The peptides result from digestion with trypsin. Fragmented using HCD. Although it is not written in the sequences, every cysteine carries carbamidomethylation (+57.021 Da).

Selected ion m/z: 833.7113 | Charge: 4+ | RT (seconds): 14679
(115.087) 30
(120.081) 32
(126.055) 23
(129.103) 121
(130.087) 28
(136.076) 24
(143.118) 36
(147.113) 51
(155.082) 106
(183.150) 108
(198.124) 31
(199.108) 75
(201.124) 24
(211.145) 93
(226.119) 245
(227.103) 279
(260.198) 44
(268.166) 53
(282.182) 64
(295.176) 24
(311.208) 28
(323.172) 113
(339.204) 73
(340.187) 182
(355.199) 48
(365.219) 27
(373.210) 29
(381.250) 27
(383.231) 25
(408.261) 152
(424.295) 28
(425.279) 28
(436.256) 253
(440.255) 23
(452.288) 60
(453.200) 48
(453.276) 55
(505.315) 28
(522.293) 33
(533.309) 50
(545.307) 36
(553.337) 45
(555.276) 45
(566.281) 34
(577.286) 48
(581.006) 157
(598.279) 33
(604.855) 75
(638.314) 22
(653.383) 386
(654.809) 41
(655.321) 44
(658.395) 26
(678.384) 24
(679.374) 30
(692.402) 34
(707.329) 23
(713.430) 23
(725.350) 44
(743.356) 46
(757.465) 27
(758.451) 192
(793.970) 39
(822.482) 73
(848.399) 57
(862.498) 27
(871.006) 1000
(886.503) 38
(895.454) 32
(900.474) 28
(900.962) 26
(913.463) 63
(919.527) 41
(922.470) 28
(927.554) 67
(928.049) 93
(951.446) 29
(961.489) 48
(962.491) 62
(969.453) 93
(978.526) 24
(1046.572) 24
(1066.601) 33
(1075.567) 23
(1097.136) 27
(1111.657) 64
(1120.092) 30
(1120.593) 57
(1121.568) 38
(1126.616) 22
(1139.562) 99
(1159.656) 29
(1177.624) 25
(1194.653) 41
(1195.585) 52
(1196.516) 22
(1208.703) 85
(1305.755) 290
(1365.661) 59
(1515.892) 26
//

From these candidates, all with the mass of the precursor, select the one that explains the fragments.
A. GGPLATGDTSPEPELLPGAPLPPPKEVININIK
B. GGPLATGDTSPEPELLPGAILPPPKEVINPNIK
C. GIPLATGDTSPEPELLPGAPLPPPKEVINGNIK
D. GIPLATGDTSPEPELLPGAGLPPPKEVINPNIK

C, peptide GIPLATGDTSPEPELLPGAPLPPPKEVINGNIK. Matching b and y ions: 2 for A, 2 for B, 26 for C and 17 for D.

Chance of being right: 0.99
Fragment annotation:
129.103: y1-H2O
130.087: y1-NH3
143.118: a2
147.113: y1
155.082: int(PG)
183.150: int(IP-CO)
199.108: int(PE-CO)
211.145: int(IP)
226.119: int(PGA)
227.103: int(PE)
260.198: y2
268.166: b3
282.182: int(PLA)
323.172: int(PGAP)
339.204: int(LPGA)
340.187: int(PEL)
355.199: int(PKE)
381.250: b4
383.231: int(PLAT)
424.295: a5
436.256: int(PGAPL)
440.255: int(PLATG)
452.288: b5
453.200: int(PEPE)
453.276: int(PELL)
533.309: int(PGAPLP)
545.307: y5
553.337: b6
555.276: int(PLATGD)
566.281: int(PEPEL)
581.006: y17^3
604.855: y11^2
653.383: y12^2
658.395: y6
757.465: y7
758.451: y14^2
793.970: y15^2
822.482: y16^2
862.498: y17-NH3^2
871.006: y17^2
886.503: y8
895.454: b10-H2O
913.463: b10
927.554: y18^2
928.049: y18^2 13C
1097.136: y21^2
1111.657: y10
1139.562: b12
1208.703: y11
1305.755: y12
1365.661: b14
1515.892: y14